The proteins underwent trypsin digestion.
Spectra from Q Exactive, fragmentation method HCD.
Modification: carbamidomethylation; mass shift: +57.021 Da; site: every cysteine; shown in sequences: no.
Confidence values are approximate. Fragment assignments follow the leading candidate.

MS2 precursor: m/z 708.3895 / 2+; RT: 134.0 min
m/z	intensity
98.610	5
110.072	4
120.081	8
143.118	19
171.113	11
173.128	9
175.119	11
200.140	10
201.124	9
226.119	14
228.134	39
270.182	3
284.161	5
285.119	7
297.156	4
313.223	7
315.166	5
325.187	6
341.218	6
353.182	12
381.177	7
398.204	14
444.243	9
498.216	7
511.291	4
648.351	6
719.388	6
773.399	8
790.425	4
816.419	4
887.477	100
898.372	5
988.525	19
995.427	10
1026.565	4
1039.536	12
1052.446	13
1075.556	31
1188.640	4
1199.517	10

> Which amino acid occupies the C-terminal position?
Arginine, R.

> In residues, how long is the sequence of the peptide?
Number of residues: 14.

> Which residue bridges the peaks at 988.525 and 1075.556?
A gap of 87.031 fits serine (S), residue mass 87.032.

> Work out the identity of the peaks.
175.119 y1
648.351 y5
719.388 y6
790.425 y7
887.477 y8
444.243 y8^2
988.525 y9
1075.556 y10
1188.640 y11
228.134 b3
341.218 b4
773.399 y7-17
511.291 b6-18
200.140 a3
313.223 a4
143.118 int(GI-28)
171.113 int(GI)
173.128 int(LS-28)
201.124 int(LS)

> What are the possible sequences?
GGILSTPAASCIIR
ID confidence: 0.99

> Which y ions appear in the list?
y1, y5, y6, y7, y8, y9, y10 and y11.

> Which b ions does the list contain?
b3 and b4.